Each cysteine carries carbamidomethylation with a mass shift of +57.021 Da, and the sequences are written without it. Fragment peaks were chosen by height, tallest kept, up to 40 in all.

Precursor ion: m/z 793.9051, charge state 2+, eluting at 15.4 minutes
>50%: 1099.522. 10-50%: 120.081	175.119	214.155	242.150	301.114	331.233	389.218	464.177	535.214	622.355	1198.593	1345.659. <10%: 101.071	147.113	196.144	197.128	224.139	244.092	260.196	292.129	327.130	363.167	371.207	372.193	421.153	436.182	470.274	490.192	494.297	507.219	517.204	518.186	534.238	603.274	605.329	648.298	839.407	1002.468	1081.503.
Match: QLFVPYCILYDR (confident)
Calculated mass: 1585.7963 Da | Intensity explained: 64% | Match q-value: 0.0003 | Observed mass: 1585.796 Da
Ion assignments:
101.071 → a1
120.081 → imm(F)
175.119 → y1
197.128 → internal-VP
214.155 → a2
224.139 → b2-18
242.150 → b2
371.207 → b3-18
372.193 → b3-17
389.218 → b3
421.153 → internal-PYC
436.182 → y3-17
470.274 → b4-18
534.238 → internal-PYCI
839.407 → y6
1002.468 → y7
1081.503 → y8-18
1099.522 → y8
1198.593 → y9
1345.659 → y10

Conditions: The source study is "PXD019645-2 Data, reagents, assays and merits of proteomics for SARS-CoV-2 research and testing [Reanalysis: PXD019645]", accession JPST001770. The study provides deep-scale proteomes of cell lines used in SARS-CoV-2 research (Calu-3, Caco-2, ACE2-transfected A549 and Vero E6) and follows proteome changes in Vero E6 cells on viral infection. It also builds spectral libraries for DIA and PRM assays of SARS-CoV-2 proteins. Digestion protease: trypsin. The instrument in this experiment was Orbitrap Fusion Lumos.